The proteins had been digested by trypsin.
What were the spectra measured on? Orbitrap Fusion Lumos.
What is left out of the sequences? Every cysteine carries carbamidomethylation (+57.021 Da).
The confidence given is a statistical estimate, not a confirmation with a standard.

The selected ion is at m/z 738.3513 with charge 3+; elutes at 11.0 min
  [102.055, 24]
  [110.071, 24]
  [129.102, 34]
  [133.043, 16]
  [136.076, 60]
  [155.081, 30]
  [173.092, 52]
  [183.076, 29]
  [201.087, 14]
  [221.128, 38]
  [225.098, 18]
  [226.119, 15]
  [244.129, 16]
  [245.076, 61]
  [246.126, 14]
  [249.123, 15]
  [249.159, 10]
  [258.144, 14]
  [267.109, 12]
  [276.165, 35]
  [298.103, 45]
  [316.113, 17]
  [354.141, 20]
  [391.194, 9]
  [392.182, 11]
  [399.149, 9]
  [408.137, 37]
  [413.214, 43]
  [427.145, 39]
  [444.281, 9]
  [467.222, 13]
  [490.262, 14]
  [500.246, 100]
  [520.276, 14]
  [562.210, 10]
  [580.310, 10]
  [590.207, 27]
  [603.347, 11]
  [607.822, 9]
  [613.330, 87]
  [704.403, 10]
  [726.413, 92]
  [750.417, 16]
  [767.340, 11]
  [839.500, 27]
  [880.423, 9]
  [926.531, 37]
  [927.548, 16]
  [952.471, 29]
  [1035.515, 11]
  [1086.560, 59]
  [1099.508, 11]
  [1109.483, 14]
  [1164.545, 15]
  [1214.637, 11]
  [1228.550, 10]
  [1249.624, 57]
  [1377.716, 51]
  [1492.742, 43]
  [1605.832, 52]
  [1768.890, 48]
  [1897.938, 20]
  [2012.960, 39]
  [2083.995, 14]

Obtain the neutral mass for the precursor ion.
(m/z − 1.00728) × 3 = 2212.032 Da.

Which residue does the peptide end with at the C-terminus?
K, lysine.

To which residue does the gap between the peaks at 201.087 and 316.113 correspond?
The two peaks differ by 115.026; this matches aspartate (D), residue mass 115.027.

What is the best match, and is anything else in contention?
EADEYLDKYCSLLISHEK (confidence 99%)

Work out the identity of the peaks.
102.055 a1
110.071 H immonium
129.102 y1-H2O
133.043 C(cam) immonium
136.076 Y immonium
173.092 a2
183.076 b2-H2O
201.087 b2
225.098 int(SH)
244.129 int(DK)
245.076 int(DE)
258.144 y2-H2O
267.109 int(HE)
298.103 b3-H2O
316.113 b3
354.141 int(SHE)
392.182 int(YLD)
408.137 int(DEY)
413.214 y3
427.145 b4-H2O
467.222 int(ISHE)
500.246 y4
520.276 int(YLDK)
590.207 b5-H2O
613.330 y5
726.413 y6
839.500 y7
926.531 y8
1086.560 y9
1109.483 b9-H2O
1249.624 y10
1377.716 y11
1492.742 y12
1605.832 y13
1768.890 y14
1897.938 y15
2012.960 y16
2083.995 y17

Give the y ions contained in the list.
y3, y4, y5, y6, y7, y8, y9, y10, y11, y12, y13, y14, y15, y16 and y17.

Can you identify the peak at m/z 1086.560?
The ion at m/z 1086.560 is y9, corresponding to the last 9 residues (CSLLISHEK), charge 1+.

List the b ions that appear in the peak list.
b2 and b3.